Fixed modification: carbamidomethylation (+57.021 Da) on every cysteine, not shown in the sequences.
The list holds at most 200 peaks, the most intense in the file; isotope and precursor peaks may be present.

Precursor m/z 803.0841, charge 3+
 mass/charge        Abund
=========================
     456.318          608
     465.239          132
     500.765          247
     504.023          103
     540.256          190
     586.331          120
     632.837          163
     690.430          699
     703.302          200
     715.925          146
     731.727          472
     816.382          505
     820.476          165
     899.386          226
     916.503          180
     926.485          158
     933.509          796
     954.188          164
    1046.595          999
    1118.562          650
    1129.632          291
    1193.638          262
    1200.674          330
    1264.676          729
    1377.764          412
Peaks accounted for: 1046.595: y9+, 933.509: y8+, 1264.676: y11+, 690.430: y6+, 456.318: y4+, 1377.764: y12+, 1200.674: y11-CH4SO+, 1129.632: y10-CH4SO+, 1193.638: y10+, 899.386: b10-H2O+, 540.256: b5-H2O+, 916.503: y8-NH3+, 632.837: y11++
Interpretation: [Acetyl]-ATPM[Oxidation]VSSAGGLLAM[Oxidation]LNEPHPVLK (confidence 90%)
Error: +0.7 ppm | Matched intensity: 66% | Bond coverage: 7 of 22 | Neutral mass: 2406.230 Da | Order taken from the database: A1-L11, N16-E17, P18-H19, P20-K23

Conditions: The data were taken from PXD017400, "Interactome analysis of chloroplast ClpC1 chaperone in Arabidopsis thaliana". Origin (species): Arabidopsis thaliana. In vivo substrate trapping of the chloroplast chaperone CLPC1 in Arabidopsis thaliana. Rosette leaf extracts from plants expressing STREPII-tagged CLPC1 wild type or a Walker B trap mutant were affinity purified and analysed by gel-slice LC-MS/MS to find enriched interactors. Conditions of this sample: material: rosette leaf, StrepTactin affinity eluate. The sample was digested using trypsin. Recorded on Q Exactive.